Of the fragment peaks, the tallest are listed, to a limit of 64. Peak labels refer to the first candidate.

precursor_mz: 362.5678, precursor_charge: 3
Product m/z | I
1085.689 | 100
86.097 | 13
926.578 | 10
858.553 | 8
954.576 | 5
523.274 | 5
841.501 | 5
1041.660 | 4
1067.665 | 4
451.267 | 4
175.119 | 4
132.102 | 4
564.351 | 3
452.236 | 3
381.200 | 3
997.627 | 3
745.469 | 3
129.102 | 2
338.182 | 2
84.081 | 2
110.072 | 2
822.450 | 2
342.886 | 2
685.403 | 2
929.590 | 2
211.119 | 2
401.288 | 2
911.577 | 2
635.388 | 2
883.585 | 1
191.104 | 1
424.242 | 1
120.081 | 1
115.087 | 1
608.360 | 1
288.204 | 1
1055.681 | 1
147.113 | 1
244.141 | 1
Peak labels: 175.119 = y1, 288.204 = y2, 401.288 = y3, 745.469 = y6, 858.553 = y7, 911.577 = b8, 997.627 = y8-NH3, 211.119 = b2-NH3, 883.585 = a8, 1085.689 = p, 86.097 = immonium L/I
Leading candidate: ARITSRIIR
Chance of being right: 99%
Also possible: none in contention
PTMs: none | Chemical formula: C46H88N18O12 | Theoretical neutral mass: 1084.6829 Da | Error: -1.2 ppm | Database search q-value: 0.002 | Source protein: Immunoglobulin J chain (JCHAIN, P01591) | Protein positions: 38-46 | Species: Homo sapiens
Probably mixed in: SRHAALLYR (3+, m/z 362.88): 244.141 = b2, 338.182 = y2, 381.200 = b3, 451.267 = y3, 452.236 = b4, 523.274 = b5, 564.351 = y4, 635.388 = y5

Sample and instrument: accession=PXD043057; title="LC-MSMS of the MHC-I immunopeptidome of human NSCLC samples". organism=Homo sapiens. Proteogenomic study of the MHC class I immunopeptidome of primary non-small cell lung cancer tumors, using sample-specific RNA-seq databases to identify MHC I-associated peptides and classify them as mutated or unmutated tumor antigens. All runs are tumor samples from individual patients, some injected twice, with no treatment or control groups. Sample details: material: lung tumor tissue; clinical group: non-small cell lung carcinoma; extract: MHC class I immunoprecipitation (W6/32), eluted peptides. There was no protease digestion in this experiment. Mass spectrometer: orbitrap.